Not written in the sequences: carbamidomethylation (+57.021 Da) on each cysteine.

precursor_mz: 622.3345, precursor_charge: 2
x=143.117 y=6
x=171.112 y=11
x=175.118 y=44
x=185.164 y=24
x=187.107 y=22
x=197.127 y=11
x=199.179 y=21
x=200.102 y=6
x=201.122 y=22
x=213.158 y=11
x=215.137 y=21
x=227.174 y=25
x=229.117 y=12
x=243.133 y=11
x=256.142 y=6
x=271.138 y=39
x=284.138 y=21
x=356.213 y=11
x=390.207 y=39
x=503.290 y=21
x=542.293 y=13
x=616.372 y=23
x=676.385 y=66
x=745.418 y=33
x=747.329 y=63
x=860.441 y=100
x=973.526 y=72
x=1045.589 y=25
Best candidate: AAQIDELLGGTR (confident, 99%)
PTMs: none
Theoretical neutral mass: 1242.6568 Da
Precursor mass error: -1.9 ppm
Backbone bonds with an ion: 7 of 11
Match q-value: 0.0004
Precursor neutral mass: 1242.654 Da
Order not fixed by the main ion series: A1-Q3, G9-T11
Annotation: 143.117 internal LG-28, 171.112 internal LG, 175.118 y(1), 199.179 internal LL-28, 200.102 internal AQ, 201.122 internal ID-28, 215.137 internal EL-28, 227.174 internal LL, 229.117 internal ID, 243.133 internal EL, 271.138 b(3), 356.213 internal ELL, 390.207 y(4), 503.290 y(5), 542.293 y(10)-18(2+), 616.372 y(6), 745.418 y(7), 860.441 y(8), 973.526 y(9)

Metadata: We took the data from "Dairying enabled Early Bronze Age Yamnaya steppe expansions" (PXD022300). Ancient dental calculus from individuals of the western Eurasian steppe, from the Eneolithic to the Late Bronze Age, was analysed by shotgun palaeoproteomics. The aim was to detect dietary milk proteins and their animal source, and to test whether dairying began at the start of the Early Bronze Age. Each run is one individual's calculus extract. Experimental condition: organism: Homo sapiens; material: dental calculus (ancient). Cleavage enzyme: trypsin. The mass spectrometer was Q Exactive HF.